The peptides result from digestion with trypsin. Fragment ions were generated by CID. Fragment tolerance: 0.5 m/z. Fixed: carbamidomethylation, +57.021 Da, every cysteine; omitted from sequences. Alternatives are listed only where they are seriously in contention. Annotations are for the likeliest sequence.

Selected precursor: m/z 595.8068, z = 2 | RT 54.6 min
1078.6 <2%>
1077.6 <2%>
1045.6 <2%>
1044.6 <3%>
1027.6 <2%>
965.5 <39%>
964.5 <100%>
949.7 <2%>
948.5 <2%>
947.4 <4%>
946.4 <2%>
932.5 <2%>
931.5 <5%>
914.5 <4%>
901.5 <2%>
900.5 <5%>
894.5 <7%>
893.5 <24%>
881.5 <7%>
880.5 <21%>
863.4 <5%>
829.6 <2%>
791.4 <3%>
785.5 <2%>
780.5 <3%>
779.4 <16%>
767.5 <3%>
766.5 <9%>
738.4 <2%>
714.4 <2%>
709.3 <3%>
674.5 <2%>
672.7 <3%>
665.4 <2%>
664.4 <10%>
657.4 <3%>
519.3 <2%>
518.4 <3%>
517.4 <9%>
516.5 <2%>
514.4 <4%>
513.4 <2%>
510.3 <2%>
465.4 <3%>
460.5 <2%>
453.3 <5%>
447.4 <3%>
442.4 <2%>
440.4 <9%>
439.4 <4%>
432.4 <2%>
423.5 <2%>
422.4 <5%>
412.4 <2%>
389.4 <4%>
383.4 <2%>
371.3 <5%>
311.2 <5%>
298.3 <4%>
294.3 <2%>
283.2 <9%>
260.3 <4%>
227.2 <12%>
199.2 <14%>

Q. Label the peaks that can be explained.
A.
260.3	y2
389.4	y3
517.4	y5
664.4	y6
779.4	y7
893.5	y8
447.4	y8++
964.5	y9
1077.6	y10
227.2	b2
298.3	b3
931.5	b9
1044.6	b10
371.3	y3-H2O
442.4	y4-H2O
946.4	y9-H2O
947.4	y9-NH3
510.3	b5-NH3
657.4	b6-NH3
714.4	b7-NH3
785.5	b8-NH3
914.5	b9-NH3
1027.6	b10-NH3
199.2	a2
518.4	y5 iso1
665.4	y6 iso1
780.5	y7 iso1
894.5	y8 iso1
932.5	b9 iso1
948.5	y9-NH3 iso1
965.5	y9 iso1
1045.6	b10 iso1
1078.6	y10 iso1

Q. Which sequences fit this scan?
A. IIANDM[Oxidation]GAEIK (confidence 99%)

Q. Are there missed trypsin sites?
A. Zero missed sites.